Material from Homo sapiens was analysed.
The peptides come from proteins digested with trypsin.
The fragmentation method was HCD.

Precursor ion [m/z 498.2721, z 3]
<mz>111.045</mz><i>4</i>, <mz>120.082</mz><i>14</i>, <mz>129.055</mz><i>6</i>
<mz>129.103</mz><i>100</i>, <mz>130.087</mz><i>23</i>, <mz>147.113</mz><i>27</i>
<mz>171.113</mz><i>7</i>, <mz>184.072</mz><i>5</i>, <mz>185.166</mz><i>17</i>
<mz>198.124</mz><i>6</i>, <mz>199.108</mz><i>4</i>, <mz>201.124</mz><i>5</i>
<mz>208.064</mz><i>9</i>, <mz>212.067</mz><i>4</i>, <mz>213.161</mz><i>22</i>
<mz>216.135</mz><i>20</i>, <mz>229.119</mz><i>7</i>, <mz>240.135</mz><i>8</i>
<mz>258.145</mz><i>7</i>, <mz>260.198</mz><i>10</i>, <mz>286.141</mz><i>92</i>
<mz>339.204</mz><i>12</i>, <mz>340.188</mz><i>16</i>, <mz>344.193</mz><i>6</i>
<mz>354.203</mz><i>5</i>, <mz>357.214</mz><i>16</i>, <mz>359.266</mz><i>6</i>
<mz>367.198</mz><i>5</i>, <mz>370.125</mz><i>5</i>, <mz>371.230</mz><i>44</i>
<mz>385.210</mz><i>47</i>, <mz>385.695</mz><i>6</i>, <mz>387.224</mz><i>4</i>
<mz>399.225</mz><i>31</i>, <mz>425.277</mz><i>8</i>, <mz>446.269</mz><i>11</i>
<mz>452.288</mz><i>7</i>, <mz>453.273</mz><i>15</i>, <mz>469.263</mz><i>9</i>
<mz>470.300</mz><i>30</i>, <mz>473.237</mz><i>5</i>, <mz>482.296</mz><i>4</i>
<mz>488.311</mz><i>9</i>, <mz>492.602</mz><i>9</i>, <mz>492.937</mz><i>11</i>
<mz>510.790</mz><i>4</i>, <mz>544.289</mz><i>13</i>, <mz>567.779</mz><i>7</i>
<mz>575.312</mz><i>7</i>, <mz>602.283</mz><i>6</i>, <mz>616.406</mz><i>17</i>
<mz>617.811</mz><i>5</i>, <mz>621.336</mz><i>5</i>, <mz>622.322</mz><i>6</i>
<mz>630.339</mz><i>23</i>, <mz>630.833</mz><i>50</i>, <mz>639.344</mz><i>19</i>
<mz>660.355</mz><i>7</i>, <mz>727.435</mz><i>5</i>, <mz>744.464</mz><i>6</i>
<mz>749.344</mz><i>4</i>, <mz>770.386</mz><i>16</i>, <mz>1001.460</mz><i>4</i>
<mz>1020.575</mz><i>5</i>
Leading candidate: SKQEEFQKEVLK
Confidence: 99%
Alternatives: -
Modified residues: none
Calculated mass: 1491.7933 Da
Intensity explained: 52%
Bonds covered: 11 of 11
Protein match: Beclin 1-associated autophagy-related key regulator (ATG14, Q6ZNE5)
Residues: 87-98
Stretches of unproven order: none
What each peak is: y1+ 147.113, y2+ 260.198, y3+ 359.266, y4+ 488.311, y5+ 616.406, y6+ 744.464, y7++ 446.269, y8+ 1020.575, y8++ 510.790, y9++ 575.312, y10++ 639.344, y11+++ 469.263, b2+ 216.135, b3+ 344.193, b4+ 473.237, b5+ 602.283, b6+ 749.344, b9++ 567.779, y1-H2O+ 129.103, y1-NH3+ 130.087, y4-H2O+ 470.300, y6-NH3+ 727.435, y10-H2O++ 630.339, y10-NH3++ 630.833, b2-H2O+ 198.124, b2-NH3+ 199.108, precursor-NH3+++ 492.602, int(KEV-H2O) 339.204, int(KEV) 357.214, Imm-F 120.082, precursor-NH3+++ iso1 492.937